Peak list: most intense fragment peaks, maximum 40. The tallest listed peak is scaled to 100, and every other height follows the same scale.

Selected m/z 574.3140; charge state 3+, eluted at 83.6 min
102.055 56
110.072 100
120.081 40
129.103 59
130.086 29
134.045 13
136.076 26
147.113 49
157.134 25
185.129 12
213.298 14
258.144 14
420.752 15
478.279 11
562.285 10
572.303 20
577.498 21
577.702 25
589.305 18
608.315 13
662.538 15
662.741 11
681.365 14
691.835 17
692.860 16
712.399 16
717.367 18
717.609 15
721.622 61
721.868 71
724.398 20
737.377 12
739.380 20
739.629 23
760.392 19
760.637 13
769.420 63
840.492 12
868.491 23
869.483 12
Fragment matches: 110.072 -> imm(H) | 769.420 -> b7 | 102.055 -> imm(E) | 157.134 -> a2 | 868.491 -> b8 | 724.398 -> y7 | 760.392 -> y14-NH3++ | 712.399 -> b6 | 681.365 -> b13++ | 134.045 -> y1 | 185.129 -> b2 | 840.492 -> a8
Sequence: ALERLEGVEGVAHIID
Match probability: 90%
Mods: none | Elemental formula: C75H125N21O25 | Calculated monoisotopic mass: 1719.9155 Da | Precursor error: +2.7 ppm | Explained intensity: 36% | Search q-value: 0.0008 | Protein match: Cytoplasmic dynein 1 heavy chain 1 (Dync1h1, Q9JHU4) | Residues: 2238-2253 | Peptide ends: one end was not made by the enzyme

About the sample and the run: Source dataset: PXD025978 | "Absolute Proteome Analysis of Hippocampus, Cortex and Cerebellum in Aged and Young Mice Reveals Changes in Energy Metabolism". The sample was taken from Mus musculus. Sample conditions: strain: C57BL/10J; extract: SDS lysate, MED FASP LysC and trypsin digest. Proteolysis was carried out with trypsin. MS/MS on Q Exactive HF, fragmentation by HCD.